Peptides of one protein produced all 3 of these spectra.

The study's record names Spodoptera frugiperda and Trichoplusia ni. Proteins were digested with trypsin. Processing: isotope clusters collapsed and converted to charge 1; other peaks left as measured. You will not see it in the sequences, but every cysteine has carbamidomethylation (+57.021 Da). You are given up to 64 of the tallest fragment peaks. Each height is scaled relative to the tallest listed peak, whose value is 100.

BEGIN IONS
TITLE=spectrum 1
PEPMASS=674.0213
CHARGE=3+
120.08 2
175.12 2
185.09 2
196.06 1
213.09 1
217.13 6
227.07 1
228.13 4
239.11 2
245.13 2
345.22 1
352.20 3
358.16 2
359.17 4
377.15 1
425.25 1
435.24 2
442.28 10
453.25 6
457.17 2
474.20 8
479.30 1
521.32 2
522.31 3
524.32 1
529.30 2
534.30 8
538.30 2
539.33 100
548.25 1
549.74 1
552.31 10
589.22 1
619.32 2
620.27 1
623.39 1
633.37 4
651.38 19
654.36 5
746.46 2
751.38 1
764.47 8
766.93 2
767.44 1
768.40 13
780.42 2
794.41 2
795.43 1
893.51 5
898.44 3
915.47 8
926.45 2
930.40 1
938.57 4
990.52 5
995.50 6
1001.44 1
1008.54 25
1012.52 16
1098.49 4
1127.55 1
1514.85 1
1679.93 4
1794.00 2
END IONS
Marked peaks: 175.12 (y1 +R); 345.22 (y3 +GL); 442.28 (y4 +P); 539.33 (y5 +P); 654.36 (y6 +D); 768.40 (y7 +N); 915.47 (y8 +F); 1012.52 (y9 +P); 1127.55 (y10 +D); 352.20 (b3 +ITH); 453.25 (b4 +T); 552.31 (b5 +V); 651.38 (b6 +V); 764.47 (b7 +L); 893.51 (b8 +E); 1008.54 (b9 +D); 425.25 (y4-17); 522.31 (y5-17); 751.38 (y7-17); 898.44 (y8-17); 995.50 (y9-17); 435.24 (b4-18); 534.30 (b5-18); 633.37 (b6-18); 746.46 (b7-18); 990.52 (b9-18); 524.32 (a5); 623.39 (a6); 185.09 (internal DP-28); 213.09 (internal DP); 217.13 (internal PF-28); 239.11 (internal TH); 245.13 (internal PF); 358.16 (internal LED); 359.17 (internal PFN); 377.15 (internal FND); 474.20 (internal DPFN); 120.08 (immonium F)
Matches:
1) ITHTVVLEDPFNDPPGLR (almost certain, 99%)

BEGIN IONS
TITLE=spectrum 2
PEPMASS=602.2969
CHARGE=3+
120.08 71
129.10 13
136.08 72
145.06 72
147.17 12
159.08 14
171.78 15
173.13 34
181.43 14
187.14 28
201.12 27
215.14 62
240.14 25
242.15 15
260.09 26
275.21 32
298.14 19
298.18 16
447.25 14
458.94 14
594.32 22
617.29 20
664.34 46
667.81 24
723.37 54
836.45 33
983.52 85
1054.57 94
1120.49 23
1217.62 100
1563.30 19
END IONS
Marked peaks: 275.21 (y2 +KK); 447.25 (y4 +GD); 594.32 (y5 +F); 723.37 (y6 +E); 836.45 (y7 +I); 983.52 (y8 +F); 1054.57 (y9 +A); 1217.62 (y10 +Y); 145.06 (b2 +SG); 260.09 (b3 +D); 129.10 (y1-18); 664.34 (y11-18^2); 173.13 (internal SL-28); 201.12 (internal SL); 242.15 (internal LQ); 120.08 (immonium F); 136.08 (immonium Y)
Matches:
1) SGDSLQYAFIEFGDKK (almost certain, 99%)

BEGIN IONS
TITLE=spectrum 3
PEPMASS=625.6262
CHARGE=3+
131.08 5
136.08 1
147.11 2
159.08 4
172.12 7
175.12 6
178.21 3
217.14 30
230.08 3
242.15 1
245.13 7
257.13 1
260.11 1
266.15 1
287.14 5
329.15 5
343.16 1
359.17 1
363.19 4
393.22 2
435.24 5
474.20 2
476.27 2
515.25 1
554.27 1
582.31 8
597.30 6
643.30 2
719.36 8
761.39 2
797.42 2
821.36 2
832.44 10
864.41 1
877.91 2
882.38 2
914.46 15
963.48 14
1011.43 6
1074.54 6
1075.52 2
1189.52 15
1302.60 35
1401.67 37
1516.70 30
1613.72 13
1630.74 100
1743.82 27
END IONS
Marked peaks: 175.12 (y1 +R); 435.24 (y3 +PY); 393.22 (y6^2 +GHR); 914.46 (y7 +E); 515.25 (y8^2 +D); 1189.52 (y9 +C); 1302.60 (y10 +I); 1401.67 (y11 +V); 1516.70 (y12 +D); 1630.74 (y13 +N); 1743.82 (y14 +L); 245.13 (b2 +ML); 359.17 (b3 +N); 474.20 (b4 +D); 1613.72 (y13-17); 217.14 (a2); 230.08 (internal ND); 329.15 (internal NDV); 343.16 (internal LND); 136.08 (immonium Y)
Matches:
1) MLNDVICDEGHRPYR (almost certain, 99%)

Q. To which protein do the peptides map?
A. peptidylprolyl isomerase (LOC113505569, A0A7E5WVG0, Trichoplusia ni).

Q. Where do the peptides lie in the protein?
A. MLNDVICDEGHRPYR (138-152), ITHTVVLEDPFNDPPGLR (156-173), SGDSLQYAFIEFGDKK (277-292).

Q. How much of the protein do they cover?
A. 49/724 residues (7%).